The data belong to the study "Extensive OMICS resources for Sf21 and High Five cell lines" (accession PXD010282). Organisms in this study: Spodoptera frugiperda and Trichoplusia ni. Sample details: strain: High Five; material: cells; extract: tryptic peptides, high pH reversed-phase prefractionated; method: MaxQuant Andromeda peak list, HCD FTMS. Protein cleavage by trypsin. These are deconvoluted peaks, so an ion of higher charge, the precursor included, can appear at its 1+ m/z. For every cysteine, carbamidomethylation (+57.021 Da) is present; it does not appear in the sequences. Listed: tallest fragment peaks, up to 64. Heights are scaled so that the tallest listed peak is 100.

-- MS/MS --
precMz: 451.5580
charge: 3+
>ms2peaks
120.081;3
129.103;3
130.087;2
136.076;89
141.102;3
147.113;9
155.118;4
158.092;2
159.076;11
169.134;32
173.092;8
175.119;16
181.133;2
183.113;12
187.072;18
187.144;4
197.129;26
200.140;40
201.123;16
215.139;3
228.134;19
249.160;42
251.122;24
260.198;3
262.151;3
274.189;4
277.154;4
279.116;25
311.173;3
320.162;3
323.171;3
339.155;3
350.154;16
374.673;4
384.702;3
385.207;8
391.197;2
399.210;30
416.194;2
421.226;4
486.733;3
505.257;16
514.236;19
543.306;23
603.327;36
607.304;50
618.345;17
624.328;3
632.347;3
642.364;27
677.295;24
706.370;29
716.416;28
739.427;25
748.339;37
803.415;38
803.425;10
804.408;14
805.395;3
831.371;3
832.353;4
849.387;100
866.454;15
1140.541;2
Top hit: YLNITAYDHSR - almost certain
Mods: none
Molecular formula: C60H89N17O19
Calculated mass: 1351.6521 Da
Precursor mass error: +0.1 ppm
Order taken from the database: Y1-L2
Peak assignments: 136.076: Y immonium; 158.092: y1-NH3; 175.119: y1; 249.160: a2; 262.151: y2; 277.154: b2; 339.155: y5++; 374.673: y6++; 391.197: b3; 399.210: y3; 416.194: y7-H2O++; 514.236: y4; 677.295: y5; 748.339: y6; 831.371: y7-H2O; 832.353: y7-NH3; 849.387: y7